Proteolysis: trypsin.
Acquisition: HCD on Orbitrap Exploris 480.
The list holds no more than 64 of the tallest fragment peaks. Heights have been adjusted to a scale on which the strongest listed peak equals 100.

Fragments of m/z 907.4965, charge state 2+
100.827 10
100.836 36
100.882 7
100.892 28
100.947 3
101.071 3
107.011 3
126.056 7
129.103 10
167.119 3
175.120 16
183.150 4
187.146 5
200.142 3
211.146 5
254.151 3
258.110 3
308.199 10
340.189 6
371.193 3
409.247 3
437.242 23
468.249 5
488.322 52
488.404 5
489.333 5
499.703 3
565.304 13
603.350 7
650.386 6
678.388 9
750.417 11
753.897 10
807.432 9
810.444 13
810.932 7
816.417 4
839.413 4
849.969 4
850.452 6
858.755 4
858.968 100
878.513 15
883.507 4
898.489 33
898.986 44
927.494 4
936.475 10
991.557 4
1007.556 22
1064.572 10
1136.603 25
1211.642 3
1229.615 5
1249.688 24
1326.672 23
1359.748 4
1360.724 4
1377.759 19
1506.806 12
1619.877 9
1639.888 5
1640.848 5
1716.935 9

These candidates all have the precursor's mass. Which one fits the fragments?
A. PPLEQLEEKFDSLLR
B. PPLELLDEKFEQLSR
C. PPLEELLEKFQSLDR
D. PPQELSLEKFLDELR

Best fit: A

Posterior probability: 0.99
What each peak is:
858.97: y14^2
488.32: y4
898.99: p-NH3^2
898.49: p-H2O^2
1136.60: y9
1249.69: y10
437.24: b4
1326.67: b11
1007.56: y8
1377.76: y11
175.12: y1
878.51: y7
810.44: y13^2
565.30: b5
1506.81: y12
750.42: y6
936.48: b8
308.20: b3
1064.57: b9
753.90: y12^2
1716.94: y14
807.43: b7
678.39: b6
1619.88: y13
603.35: y5
850.45: y14-NH3^2
340.19: int(PLE)
468.25: int(PLEQ)
1639.89: b14
211.15: int(PL)
1359.75: y11-H2O
849.97: y14-H2O^2
1360.72: y11-NH3
183.15: int(PL-CO)
409.25: a4
1211.64: b10
371.19: int(LEQ)
167.12: a2
101.07: imm Q
258.11: int(EQ)